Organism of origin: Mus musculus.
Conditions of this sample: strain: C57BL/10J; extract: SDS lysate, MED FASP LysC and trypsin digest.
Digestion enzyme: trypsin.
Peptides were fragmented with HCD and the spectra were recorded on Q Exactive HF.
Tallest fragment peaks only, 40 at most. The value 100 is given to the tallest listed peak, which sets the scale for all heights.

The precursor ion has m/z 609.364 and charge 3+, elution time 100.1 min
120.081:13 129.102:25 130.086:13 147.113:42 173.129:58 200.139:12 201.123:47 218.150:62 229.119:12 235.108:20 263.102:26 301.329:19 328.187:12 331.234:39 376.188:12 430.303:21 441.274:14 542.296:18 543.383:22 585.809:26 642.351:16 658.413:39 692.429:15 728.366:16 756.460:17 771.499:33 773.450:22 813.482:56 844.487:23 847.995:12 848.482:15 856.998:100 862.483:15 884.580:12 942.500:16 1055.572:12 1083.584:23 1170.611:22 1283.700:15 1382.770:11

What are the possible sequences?
* LSNQERITLLDIVIAK 0.99

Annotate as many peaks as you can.
147.113 y1, 218.150 y2, 331.234 y3, 430.303 y4, 543.383 y5, 658.413 y6, 771.499 y7, 884.580 y8, 692.429 y12++, 756.460 y13++, 813.482 y14++, 856.998 y15++, 201.123 b2, 728.366 b6, 942.500 b8, 1283.700 b11, 642.351 b11++, 129.102 y1-H2O, 130.086 y1-NH3, 200.139 y2-H2O, 847.995 y15-H2O++, 848.482 y15-NH3++, 173.129 a2, 229.119 internal LD, 328.187 internal DIV

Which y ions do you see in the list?
y1, y2, y3, y4, y5, y6, y7, y8, y12, y13, y14 and y15.

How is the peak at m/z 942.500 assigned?
The signal at m/z 942.500 is annotated b8: the first 8 residues (LSNQERIT), charge 1+.

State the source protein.
Ataxin-10 (Atxn10, P28658), residues 238 to 253.

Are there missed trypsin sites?
Missed sites: 1, after R6.